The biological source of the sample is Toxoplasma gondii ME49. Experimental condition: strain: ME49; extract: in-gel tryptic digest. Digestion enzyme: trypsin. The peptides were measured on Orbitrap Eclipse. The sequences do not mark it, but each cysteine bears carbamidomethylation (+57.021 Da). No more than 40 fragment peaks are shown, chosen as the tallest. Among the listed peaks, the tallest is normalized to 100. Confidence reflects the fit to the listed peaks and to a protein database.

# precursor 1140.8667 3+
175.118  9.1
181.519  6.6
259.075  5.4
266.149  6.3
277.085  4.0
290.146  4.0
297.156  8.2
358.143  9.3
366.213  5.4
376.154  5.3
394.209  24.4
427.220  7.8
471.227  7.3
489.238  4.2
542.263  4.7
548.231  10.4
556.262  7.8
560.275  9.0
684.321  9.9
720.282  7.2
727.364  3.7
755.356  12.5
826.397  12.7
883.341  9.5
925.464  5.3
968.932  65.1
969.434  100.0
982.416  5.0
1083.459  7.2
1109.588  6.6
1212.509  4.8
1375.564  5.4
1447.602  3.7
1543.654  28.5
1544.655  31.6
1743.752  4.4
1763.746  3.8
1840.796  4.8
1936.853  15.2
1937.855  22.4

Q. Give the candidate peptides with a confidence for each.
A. EM(+15.99)VLAPSLEEQAAVPPAQPAYETVYGDEEDR
How sure: 0.99

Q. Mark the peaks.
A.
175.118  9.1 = y1
181.519  6.6 = unassigned
259.075  5.4 = b2-H2O
266.149  6.3 = int(PPA)
277.085  4.0 = b2
290.146  4.0 = y2
297.156  8.2 = int(PAQ)
358.143  9.3 = b3-H2O
366.213  5.4 = unassigned
376.154  5.3 = b3
394.209  24.4 = int(PPAQ)
427.220  7.8 = int(PSLE)
471.227  7.3 = b4-H2O
489.238  4.2 = b4
542.263  4.7 = b5-H2O
548.231  10.4 = y4
556.262  7.8 = int(PSLEE)
560.275  9.0 = b5
684.321  9.9 = int(PSLEEQ)
720.282  7.2 = y6
727.364  3.7 = unassigned
755.356  12.5 = unassigned
826.397  12.7 = unassigned
883.341  9.5 = y7
925.464  5.3 = unassigned
968.932  65.1 = y17++
969.434  100.0 = y17++ isotope
982.416  5.0 = y8
1083.459  7.2 = y9
1109.588  6.6 = unassigned
1212.509  4.8 = y10
1375.564  5.4 = y11
1447.602  3.7 = unassigned
1543.654  28.5 = y13
1544.655  31.6 = y13 isotope
1743.752  4.4 = unassigned
1763.746  3.8 = unassigned
1840.796  4.8 = unassigned
1936.853  15.2 = y17
1937.855  22.4 = y17 isotope